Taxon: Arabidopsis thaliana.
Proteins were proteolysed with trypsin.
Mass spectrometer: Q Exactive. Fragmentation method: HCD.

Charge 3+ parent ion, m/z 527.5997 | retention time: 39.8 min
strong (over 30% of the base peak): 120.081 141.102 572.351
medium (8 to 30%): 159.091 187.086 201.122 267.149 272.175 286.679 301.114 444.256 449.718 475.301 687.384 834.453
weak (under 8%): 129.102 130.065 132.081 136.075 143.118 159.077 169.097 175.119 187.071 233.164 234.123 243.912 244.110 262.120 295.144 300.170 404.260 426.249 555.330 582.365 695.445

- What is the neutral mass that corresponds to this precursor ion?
  Mass (neutral) 1579.777 Da, computed as (m/z − 1.00728) × 3.

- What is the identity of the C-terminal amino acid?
  Residue: lysine (K).

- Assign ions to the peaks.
  572.351 y5, 120.081 imm F, 141.102 internal-PA-CO, 286.679 y5²⁺, 272.175 a2, 159.091 imm W, 267.149 internal-FF-CO, 834.453 y7, 687.384 y6, 301.114 internal-GEN, 475.301 y4, 234.123 internal-NF-CO, 187.071 internal-GE, 159.077 internal-GE-CO, 300.170 b2, 426.249 internal-PATR, 404.260 y3, 262.120 internal-NF, 555.330 y5-NH3, 129.102 y1-H2O, 295.144 internal-FF, 244.110 internal-WG, 169.097 internal-PA

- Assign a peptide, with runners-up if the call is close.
  LWGENFFDPATRK
Confidence in the match: 0.99
Other possibilities: n/a

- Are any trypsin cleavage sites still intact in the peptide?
  1, C-terminal to R12.

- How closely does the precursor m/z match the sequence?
  The calculated m/z is 527.6001, so the error is -0.7 ppm.

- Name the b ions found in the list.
  b2.